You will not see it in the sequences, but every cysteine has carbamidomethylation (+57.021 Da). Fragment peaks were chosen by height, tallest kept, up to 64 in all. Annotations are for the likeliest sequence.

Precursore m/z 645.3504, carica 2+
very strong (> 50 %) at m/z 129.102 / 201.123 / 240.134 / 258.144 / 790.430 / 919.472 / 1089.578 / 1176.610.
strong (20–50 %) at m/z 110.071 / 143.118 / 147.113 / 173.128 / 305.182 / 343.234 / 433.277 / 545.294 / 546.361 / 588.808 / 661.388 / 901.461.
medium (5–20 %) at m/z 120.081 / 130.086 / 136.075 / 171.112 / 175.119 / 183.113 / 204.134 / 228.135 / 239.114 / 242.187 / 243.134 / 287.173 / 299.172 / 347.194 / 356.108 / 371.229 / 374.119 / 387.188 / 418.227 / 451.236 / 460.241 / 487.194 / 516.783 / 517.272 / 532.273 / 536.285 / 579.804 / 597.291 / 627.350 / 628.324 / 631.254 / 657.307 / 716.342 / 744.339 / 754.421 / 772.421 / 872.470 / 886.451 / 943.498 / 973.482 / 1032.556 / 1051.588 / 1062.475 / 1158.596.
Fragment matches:
129.102 → y1-H2O
130.086 → y1-NH3
143.118 → int GL-CO
147.113 → y1
171.112 → int GL
173.128 → a2
183.113 → b2-H2O
201.123 → b2
204.134 → y2
240.134 → b3-H2O
242.187 → int LK
243.134 → int LE
258.144 → b3
287.173 → y3-H2O
305.182 → y3
343.234 → a4
356.108 → int EED-H2O
371.229 → b4
374.119 → int EED
387.188 → int SGLE
433.277 → y4
451.236 → y8-H2O²⁺
460.241 → y8²⁺
516.783 → y9²⁺
536.285 → y10-H2O²⁺
545.294 → y10²⁺
546.361 → y5
579.804 → y11-H2O²⁺
588.808 → y11²⁺
661.388 → y6
716.342 → a7
744.339 → b7
772.421 → y7-H2O
790.430 → y7
901.461 → y8-H2O
919.472 → y8
1032.556 → y9
1089.578 → y10
1158.596 → y11-H2O
1176.610 → y11
Ranking: {"ISGLEEDLKTGK": "99%"}
Mods: none
Monoisotopic mass: 1288.6874 Da
Mass error: -0.9 ppm
Backbone bonds with an ion: 11 of 11
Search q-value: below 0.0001
Source protein: Rho-associated protein kinase 2 (Rock2, P70336)

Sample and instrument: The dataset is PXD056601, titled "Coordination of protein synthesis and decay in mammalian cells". Source organism: Mus musculus. Proteolysis was carried out with trypsin. The fragmentation method was HCD, and the measurements were made on Orbitrap Exploris 480.